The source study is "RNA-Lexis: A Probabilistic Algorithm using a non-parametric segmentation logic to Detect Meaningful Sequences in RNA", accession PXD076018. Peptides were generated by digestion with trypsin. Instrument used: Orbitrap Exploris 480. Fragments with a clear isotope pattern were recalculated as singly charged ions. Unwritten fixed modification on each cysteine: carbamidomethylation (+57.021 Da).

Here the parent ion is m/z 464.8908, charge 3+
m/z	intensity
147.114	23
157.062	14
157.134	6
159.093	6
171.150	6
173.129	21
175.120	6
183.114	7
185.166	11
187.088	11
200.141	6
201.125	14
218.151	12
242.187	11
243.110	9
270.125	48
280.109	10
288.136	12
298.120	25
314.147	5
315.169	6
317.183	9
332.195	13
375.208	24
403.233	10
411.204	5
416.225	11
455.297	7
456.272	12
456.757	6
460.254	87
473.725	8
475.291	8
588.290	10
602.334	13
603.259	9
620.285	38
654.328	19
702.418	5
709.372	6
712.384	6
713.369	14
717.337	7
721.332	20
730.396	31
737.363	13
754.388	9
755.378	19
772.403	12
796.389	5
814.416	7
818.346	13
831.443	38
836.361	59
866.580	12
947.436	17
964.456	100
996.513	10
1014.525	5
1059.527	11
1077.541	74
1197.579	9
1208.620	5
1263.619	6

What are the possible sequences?
EWLKDTCGANAK
Confidence: 99%

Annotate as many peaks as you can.
147.11: y1; 159.09: W immonium; 200.14: y2-H2O; 201.13: y2-NH3; 218.15: y2; 242.19: int LK; 243.11: int GAN; 288.14: a2; 298.12: b2-H2O; 314.15: int GANA; 315.17: y3-NH3; 332.20: y3; 403.23: y4; 411.20: b3-H2O; 460.25: y5; 473.73: y9-H2O++; 603.26: y6-NH3; 620.29: y6; 654.33: b5-H2O; 721.33: y7; 755.38: b6-H2O; 818.35: y8-H2O; 836.36: y8; 947.44: y9-NH3; 964.46: y9; 1059.53: y10-H2O; 1077.54: y10; 1263.62: y11

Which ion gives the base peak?
The ion y9 accounts for m/z 964.456: the last 9 residues (KDTCGANAK), charge 1+.

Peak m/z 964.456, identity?
m/z: 964.456 | Ion: y9 | Description: the last 9 residues (KDTCGANAK), charge 1+

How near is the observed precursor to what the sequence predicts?
The error is +0.2 ppm relative to the theoretical m/z of 464.8907.